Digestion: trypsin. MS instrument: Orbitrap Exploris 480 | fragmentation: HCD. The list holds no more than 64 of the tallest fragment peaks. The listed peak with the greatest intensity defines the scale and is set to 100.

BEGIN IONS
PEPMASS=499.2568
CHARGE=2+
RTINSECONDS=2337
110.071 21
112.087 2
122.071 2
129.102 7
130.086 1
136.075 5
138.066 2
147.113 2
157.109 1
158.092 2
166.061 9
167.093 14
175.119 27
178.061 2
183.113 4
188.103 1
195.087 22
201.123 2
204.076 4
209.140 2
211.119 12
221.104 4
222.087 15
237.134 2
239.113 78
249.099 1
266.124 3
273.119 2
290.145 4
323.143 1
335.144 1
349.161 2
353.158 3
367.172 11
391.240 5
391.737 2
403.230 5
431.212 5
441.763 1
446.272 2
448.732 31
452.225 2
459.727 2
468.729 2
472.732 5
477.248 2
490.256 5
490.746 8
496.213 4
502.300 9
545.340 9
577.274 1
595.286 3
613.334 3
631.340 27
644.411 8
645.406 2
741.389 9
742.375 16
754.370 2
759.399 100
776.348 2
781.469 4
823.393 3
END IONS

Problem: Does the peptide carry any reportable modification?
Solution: None.

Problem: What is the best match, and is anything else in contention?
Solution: THQEVLDR, probability 99%

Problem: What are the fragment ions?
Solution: y(1) = 175.119 | y(2) = 290.145 | y(3) = 403.230 | y(4) = 502.300 | y(5) = 631.340 | y(6) = 759.399 | y(7)(2+) = 448.732 | b(2) = 239.113 | b(3) = 367.172 | b(4) = 496.213 | b(5) = 595.286 | b(7) = 823.393 | y(1)-H2O = 157.109 | y(1)-NH3 = 158.092 | y(2)-NH3 = 273.119 | y(5)-H2O = 613.334 | y(6)-H2O = 741.389 | y(6)-NH3 = 742.375 | b(2)-H2O = 221.104 | b(3)-H2O = 349.161 | b(5)-H2O = 577.274 | a(2) = 211.119 | prec-H2O(2+) = 490.256 | prec-NH3(2+) = 490.746 | int. HQ = 266.124 | imm(H) = 110.071 | imm(R-NH3) = 112.087

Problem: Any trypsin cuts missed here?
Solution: No missed sites.

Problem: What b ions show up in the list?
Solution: b2, b3, b4, b5 and b7.

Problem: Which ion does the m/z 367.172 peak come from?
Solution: That's b(3) at m/z 367.172, in other words the first 3 residues (THQ), charge 1+.

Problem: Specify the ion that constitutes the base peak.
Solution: The annotation at m/z 759.399 is y(6), which stands for the last 6 residues (QEVLDR), charge 1+.